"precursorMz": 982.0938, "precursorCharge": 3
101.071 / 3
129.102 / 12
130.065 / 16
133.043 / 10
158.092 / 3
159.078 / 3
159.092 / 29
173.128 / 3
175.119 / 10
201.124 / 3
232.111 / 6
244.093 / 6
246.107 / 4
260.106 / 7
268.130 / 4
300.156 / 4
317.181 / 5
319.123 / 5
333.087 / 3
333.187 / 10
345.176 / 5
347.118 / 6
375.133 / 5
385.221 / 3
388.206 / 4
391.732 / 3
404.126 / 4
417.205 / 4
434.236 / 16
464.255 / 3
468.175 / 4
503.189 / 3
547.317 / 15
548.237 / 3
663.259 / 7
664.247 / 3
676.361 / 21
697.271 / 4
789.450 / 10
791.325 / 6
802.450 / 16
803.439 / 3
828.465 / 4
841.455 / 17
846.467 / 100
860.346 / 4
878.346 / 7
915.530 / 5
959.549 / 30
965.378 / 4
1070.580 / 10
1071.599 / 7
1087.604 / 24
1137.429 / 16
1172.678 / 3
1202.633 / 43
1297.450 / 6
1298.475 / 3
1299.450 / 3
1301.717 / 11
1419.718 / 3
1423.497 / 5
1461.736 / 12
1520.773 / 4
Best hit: KMQC[+57.0215]DQSSGDC[+57.0215]WC[+57.0215]VDQLGLELTGTR (confident)
Calculated mass: 2943.2619 Da
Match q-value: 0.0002
Order not fixed by the main ion series: K1-Q3, G9-D10, G23-T24
Ions assigned: y1 +R at 175.119, y3 +GT at 333.187, y4 +T at 434.236, y5 +L at 547.317, y6 +E at 676.361, y7 +L at 789.450, y8 +G at 846.467, y9 +L at 959.549, y10 +Q at 1087.604, y11 +D at 1202.633, y12 +V at 1301.717, y13 +C[+57.0215] at 1461.736, b3 +KMQ at 388.206, b4 +C[+57.0215] at 548.237, b5 +D at 663.259, b6 +Q at 791.325, b7 +S at 878.346, b8 +S at 965.378, b10 +GD at 1137.429, b11 +C[+57.0215] at 1297.450, y1-NH3 at 158.092, y4-NH3 at 417.205, y8-H2O at 828.465, y10-NH3 at 1070.580, b7-H2O at 860.346, b9-NH3²⁺ at 503.189, internal-TG at 159.078, internal-MQ-CO at 232.111, internal-DQ at 244.093, internal-MQ at 260.106, internal-GLE at 300.156, internal-C[+57.0215]W-CO at 319.123, internal-GDC[+57.0215] at 333.087, internal-C[+57.0215]W at 347.118, internal-C[+57.0215]VD at 375.133, internal-QC[+57.0215]D at 404.126, Imm-Q at 101.071, Imm-C(cam) at 133.043, Imm-W at 159.092

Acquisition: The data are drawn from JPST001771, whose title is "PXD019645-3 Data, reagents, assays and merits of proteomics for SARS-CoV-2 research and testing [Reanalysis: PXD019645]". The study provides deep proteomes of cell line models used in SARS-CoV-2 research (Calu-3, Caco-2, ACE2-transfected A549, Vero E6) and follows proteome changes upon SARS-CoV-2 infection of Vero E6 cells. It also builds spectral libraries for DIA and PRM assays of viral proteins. Protease used: trypsin. What were the spectra measured on? Orbitrap Fusion Lumos.